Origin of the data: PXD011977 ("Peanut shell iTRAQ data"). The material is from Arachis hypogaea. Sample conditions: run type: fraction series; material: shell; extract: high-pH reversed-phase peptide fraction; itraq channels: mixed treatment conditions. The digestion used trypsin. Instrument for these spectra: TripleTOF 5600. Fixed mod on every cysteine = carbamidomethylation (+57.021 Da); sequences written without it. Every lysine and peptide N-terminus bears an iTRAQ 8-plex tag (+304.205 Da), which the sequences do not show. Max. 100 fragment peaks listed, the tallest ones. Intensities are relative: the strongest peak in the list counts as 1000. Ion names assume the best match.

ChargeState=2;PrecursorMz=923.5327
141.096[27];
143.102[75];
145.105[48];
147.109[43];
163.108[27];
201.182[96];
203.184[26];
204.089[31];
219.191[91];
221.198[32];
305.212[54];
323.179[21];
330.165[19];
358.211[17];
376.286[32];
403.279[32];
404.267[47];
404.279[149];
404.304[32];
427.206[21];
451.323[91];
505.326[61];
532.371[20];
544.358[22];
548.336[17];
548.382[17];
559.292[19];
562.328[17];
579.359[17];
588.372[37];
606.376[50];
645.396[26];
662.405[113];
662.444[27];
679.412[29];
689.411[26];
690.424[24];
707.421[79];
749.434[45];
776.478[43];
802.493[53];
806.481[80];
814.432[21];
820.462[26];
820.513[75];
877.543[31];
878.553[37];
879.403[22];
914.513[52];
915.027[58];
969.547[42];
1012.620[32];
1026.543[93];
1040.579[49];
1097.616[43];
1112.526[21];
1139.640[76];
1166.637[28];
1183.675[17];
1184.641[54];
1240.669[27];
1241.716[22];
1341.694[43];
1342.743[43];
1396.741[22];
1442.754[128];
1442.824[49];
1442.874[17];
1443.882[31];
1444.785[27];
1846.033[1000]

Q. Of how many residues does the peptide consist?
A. Its length is 12 residues.

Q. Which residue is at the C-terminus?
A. Lysine (K)

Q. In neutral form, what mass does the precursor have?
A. The m/z less the proton mass (1.00728), all multiplied by 2, is 1845.051 Da.

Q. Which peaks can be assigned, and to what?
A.
451.323,y1 +K
662.405,y3 +PN
749.434,y4 +S
806.481,y5 +G
969.547,y6 +Y
1026.543,y7 +G
1139.640,y8 +I
1240.669,y9 +T
1442.754,y11 +TT
404.279,b1 +V
505.326,b2 +T
606.376,b3 +T
707.421,b4 +T
820.513,b5 +I
877.543,b6 +G
1040.579,b7 +Y
1097.616,b8 +G
1184.641,b9 +S
548.336,y2-NH3
645.396,y3-NH3
588.372,b3-H2O
689.411,b4-H2O
802.493,b5-H2O
1166.637,b9-H2O
376.286,a1
914.513,prec-H2O 2+
915.027,prec-NH3 2+
1846.033,prec
305.212,whole tag

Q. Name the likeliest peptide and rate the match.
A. VTTTIGYGSPNK, probability 0.99

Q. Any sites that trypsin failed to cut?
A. The peptide contains none.

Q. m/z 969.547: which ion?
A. The ion y6 accounts for m/z 969.547: the last 6 residues (YGSPNK), charge 1+.